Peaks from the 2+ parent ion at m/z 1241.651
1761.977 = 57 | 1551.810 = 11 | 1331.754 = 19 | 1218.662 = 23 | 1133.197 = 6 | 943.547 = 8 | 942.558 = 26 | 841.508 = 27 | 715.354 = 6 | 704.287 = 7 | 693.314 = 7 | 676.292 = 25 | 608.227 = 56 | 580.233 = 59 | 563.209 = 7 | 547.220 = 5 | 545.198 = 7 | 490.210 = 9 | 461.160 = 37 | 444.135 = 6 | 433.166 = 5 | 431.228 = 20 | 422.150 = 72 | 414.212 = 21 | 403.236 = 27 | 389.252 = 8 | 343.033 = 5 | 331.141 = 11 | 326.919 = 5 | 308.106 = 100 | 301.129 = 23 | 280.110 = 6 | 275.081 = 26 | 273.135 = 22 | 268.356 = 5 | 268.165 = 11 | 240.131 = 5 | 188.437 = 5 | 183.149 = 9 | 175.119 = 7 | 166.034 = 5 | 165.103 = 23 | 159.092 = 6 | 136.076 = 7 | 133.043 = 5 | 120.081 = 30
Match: FC[Carbamidomethyl]NWIPLGYIFETPLIETLR - 99%
Modified residues: carbamidomethylation on C2
Theoretical neutral mass: 2481.2766 Da
Matched intensity: 77%
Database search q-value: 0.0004
Taxon: Neurospora crassa
Precursor neutral mass: 2481.287 Da
Order not shown by the fragments: F1-C2, P6-Y9, F11-E12, P14-E17, T18-L19
Interpreted peaks: 120.081 immonium F, 133.043 immonium C(cam), 136.076 immonium Y, 159.092 immonium W, 175.119 y1, 268.165 int(PLG), 273.135 int(NW-CO), 275.081 int(C[Carbamidomethyl]N), 280.110 a2, 301.129 int(NW), 308.106 b2, 389.252 y3, 414.212 int(NWI), 422.150 b3, 431.228 int(PLGY), 461.160 int(C[Carbamidomethyl]NW), 580.233 a4, 608.227 b4, 704.287 b5-NH3, 841.508 y7, 942.558 y8, 1218.662 y10, 1331.754 y11, 1761.977 y15

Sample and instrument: Material from Neurospora crassa was analysed. The sample: strain: FGSC 2489; genotype: wild type; medium: Vogel's salts, pre-grown on 2% sucrose; treatment: D-galacturonic acid + L-rhamnose; dose: 1 mM each; time: 2 minute. The peptides result from digestion with trypsin. What were the spectra measured on? Q Exactive.